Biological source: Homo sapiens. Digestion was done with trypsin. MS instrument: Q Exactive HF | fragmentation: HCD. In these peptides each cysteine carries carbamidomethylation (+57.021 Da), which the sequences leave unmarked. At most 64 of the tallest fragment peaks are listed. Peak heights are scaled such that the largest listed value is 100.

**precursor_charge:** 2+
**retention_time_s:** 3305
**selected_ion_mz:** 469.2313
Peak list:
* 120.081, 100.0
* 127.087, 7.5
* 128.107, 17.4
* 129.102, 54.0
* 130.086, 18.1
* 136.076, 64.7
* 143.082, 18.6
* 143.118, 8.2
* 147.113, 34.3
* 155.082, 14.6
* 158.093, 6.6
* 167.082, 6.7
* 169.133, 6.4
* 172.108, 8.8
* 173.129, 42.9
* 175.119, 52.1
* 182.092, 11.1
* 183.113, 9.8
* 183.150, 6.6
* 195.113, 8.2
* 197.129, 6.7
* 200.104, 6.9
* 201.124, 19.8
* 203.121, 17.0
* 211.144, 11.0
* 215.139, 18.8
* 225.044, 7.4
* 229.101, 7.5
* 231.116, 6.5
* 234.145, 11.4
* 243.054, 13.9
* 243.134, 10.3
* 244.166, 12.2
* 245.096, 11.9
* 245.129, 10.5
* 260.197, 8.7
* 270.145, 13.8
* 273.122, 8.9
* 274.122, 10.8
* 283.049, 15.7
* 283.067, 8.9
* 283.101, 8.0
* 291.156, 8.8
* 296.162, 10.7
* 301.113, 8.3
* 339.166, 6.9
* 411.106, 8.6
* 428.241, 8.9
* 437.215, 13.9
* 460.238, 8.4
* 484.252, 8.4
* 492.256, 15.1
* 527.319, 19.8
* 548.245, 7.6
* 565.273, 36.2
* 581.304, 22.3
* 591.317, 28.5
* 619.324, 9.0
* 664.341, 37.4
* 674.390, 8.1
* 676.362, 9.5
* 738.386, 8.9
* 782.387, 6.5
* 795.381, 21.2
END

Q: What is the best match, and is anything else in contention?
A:
1. AAMVQFDR - firm, 99%

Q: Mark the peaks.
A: {"120.081": "imm. F", "175.119": "y(1)", "664.341": "y(5)", "565.273": "y(4)", "795.381": "y(6)", "143.082": "b(2)", "437.215": "y(3)", "274.122": "b(3)", "273.122": "y(2)-NH3", "548.245": "y(4)-NH3", "158.093": "y(1)-NH3"}

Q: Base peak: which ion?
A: At m/z 120.081 the ion is imm. F, which denotes the immonium ion of phenylalanine.

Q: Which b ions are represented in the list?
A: b2 and b3.